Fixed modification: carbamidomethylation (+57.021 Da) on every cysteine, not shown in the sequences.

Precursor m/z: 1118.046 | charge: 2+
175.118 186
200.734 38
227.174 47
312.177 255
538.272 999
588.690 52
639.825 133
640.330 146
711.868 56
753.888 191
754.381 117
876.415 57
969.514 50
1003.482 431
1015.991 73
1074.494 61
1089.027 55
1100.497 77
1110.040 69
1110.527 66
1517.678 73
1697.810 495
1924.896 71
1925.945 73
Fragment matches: {"y(1)": 175.118, "b(2)": 227.174, "y(2)": 312.177, "y(4)": 538.272, "y(10)++": 639.825, "y(10)++ isotope": 640.330, "y(12)++": 753.888, "b(14)": 1697.810}
Peptide: LLEEEDLDELNIRDPEHR
Estimated confidence: 0.90
Modified residues: none
Formula: C94H151N27O36
Monoisotopic mass: 2234.0815 Da
Explained intensity: 63%
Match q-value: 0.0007
From protein: SAM and SH3 domain-containing protein 1 (SASH1, O94885)
Neutral mass: 2234.077 Da
Order not fixed by the main ion series: E3-D6, L7-D8, E9-D14, P15-E16

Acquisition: The sample was prepared from Homo sapiens. The sample: material: retinal pigment epithelium, organelle-enriched fraction; clinical group: early AMD (Minnesota Grading System stage 2). Proteolysis: trypsin. MS instrument: Orbitrap Fusion Lumos.